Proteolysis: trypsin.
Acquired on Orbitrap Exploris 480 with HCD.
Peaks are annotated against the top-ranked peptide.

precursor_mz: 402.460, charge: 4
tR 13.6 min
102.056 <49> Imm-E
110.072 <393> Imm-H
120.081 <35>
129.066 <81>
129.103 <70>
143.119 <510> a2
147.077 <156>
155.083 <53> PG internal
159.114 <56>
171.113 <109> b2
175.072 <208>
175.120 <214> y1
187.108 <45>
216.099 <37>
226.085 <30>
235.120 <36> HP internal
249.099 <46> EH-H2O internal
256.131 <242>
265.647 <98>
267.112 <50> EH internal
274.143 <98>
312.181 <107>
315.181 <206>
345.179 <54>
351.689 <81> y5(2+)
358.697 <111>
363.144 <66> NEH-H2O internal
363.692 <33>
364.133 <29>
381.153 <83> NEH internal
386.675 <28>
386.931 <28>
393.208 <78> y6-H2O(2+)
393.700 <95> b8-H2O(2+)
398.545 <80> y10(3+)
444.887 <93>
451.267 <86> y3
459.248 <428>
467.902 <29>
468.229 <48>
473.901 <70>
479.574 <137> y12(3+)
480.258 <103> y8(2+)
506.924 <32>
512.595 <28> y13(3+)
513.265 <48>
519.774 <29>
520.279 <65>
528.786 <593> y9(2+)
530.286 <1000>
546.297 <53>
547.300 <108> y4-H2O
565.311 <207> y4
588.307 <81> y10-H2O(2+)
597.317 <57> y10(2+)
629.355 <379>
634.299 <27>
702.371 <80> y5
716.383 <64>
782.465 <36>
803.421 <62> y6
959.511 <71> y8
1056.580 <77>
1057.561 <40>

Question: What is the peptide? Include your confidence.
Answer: AVNEHPGVTHNYLR (prob. 99%)

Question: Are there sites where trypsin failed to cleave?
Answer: No, none.

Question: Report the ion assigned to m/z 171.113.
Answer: The ion b2 gives the peak at m/z 171.113; it corresponds to the first 2 residues (AV), charge 1+.

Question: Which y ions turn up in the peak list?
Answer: y1, y3, y4, y5, y6, y8, y9, y10, y12 and y13.